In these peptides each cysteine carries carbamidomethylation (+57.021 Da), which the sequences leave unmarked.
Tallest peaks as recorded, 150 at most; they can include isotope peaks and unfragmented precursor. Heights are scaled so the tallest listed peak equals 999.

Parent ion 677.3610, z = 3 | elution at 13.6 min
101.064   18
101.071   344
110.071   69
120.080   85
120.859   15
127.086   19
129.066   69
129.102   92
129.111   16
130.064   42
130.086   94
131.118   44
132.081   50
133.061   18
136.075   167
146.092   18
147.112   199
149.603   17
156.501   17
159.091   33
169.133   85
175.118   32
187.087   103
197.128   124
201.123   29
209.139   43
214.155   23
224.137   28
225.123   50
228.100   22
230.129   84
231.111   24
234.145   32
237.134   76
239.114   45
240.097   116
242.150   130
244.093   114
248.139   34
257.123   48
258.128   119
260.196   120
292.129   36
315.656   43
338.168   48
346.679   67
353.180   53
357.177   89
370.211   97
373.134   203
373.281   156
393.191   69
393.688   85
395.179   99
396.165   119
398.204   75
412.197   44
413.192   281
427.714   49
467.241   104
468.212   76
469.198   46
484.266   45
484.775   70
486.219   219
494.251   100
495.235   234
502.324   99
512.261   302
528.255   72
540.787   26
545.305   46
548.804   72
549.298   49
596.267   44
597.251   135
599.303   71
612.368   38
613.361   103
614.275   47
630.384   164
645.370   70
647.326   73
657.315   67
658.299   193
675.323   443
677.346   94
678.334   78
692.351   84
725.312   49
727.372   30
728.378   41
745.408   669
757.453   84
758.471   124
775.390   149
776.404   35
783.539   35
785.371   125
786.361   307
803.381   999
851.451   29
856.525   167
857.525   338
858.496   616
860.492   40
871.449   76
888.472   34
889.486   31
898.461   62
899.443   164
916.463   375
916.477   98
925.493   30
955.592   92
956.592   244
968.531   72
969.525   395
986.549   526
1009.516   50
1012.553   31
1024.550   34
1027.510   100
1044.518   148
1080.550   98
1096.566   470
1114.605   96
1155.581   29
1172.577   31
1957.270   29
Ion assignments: a1+ at 101.071, Imm-H at 110.071, Imm-F at 120.080, y1-H2O+ at 129.102, y1-NH3+ at 130.086, Imm-Y at 136.075, y1+ at 147.112, HV-CO internal at 209.139, QL-CO internal at 214.155, HV internal at 237.134, QL internal at 242.150, DQ internal at 244.093, a2+ at 248.139, QQ internal at 257.123, b2-H2O+ at 258.128, y2+ at 260.196, YQ internal at 292.129, b5++ at 338.168, QLD internal at 357.177, DQE internal at 373.134, y3+ at 373.281, b6-H2O++ at 393.191, b6-NH3++ at 393.688, b3-H2O+ at 395.179, b3-NH3+ at 396.165, b3+ at 413.192, a4+ at 484.266, y8-H2O++ at 484.775, LDQE internal at 486.219, b4-H2O+ at 494.251, b4-NH3+ at 495.235, y4+ at 502.324, b4+ at 512.261, HVYQ internal at 528.255, y9-H2O++ at 548.804, y9-NH3++ at 549.298, y5-H2O+ at 612.368, y5-NH3+ at 613.361, y5+ at 630.384, a5+ at 647.326, b5-H2O+ at 657.315, b5-NH3+ at 658.299, b5+ at 675.323, y6-NH3+ at 728.378, y6+ at 745.408, a6+ at 775.390, b6-H2O+ at 785.371, b6-NH3+ at 786.361, b6+ at 803.381, y7+ at 858.496, a7+ at 888.472, b7-H2O+ at 898.461, b7-NH3+ at 899.443, b7+ at 916.463, y8-H2O+ at 968.531, y8-NH3+ at 969.525, y8+ at 986.549, b8-NH3+ at 1027.510, b8+ at 1044.518, y9+ at 1114.605, b9+ at 1172.577
Suggested sequence: QFHVYQLQQLDQELLK
Chance of being right: 0.99
Modifications: none; Calculated monoisotopic mass: 2029.0633 Da; Intensity explained: 68%; Bond coverage: 13 of 15; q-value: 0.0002; Residues whose order the peaks leave open: Q1-H3

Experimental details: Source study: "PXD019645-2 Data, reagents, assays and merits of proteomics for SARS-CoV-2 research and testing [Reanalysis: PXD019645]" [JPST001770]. The protease here was trypsin. Data acquired on Orbitrap Fusion Lumos.